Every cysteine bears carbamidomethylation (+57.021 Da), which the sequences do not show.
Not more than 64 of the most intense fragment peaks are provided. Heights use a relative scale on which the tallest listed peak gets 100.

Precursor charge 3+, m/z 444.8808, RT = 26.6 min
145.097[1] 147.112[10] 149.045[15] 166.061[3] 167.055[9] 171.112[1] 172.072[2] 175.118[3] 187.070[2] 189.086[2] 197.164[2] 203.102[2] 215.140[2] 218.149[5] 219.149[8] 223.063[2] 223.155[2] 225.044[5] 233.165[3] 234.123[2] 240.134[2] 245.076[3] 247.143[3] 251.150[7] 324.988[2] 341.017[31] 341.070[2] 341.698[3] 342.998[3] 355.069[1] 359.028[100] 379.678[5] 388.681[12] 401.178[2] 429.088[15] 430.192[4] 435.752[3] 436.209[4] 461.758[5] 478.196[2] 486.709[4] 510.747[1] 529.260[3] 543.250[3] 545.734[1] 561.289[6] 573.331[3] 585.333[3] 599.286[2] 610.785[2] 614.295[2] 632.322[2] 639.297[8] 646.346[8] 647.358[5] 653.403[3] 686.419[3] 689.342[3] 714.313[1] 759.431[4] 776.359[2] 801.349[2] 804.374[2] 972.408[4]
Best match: KGDEVDGADEVAK
Confidence: 90%
Not ruled out: none
Mods: none
Formula: C54H89N15O24
Theoretical neutral mass: 1331.6205 Da
Precursor mass error: +0.1 ppm
Bonds covered: 7 of 12
Observed mass: 1331.621 Da
Marked peaks: {"147.112": "y_1", "218.149": "y_2", "561.289": "y_5", "632.322": "y_6", "689.342": "y_7", "804.374": "y_8", "430.192": "b_4", "529.260": "b_5"}
Probable second peptide in the scan: VFLGNSDNNSHK (3+), giving b_2 247.143, y_5 599.286, y_6 714.313, y_7 801.349, y_9 972.408

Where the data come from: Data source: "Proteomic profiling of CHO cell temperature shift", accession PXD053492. Sample source (organism): Cricetulus griseus. Conditions of this sample: strain: CHO-K1 (monoclonal antibody producing); material: cells; medium: SFM-II; treatment: temperature shift to 31 °C. Protein digestion was performed with trypsin. Peptides were fragmented with HCD and the spectra were recorded on Orbitrap Eclipse.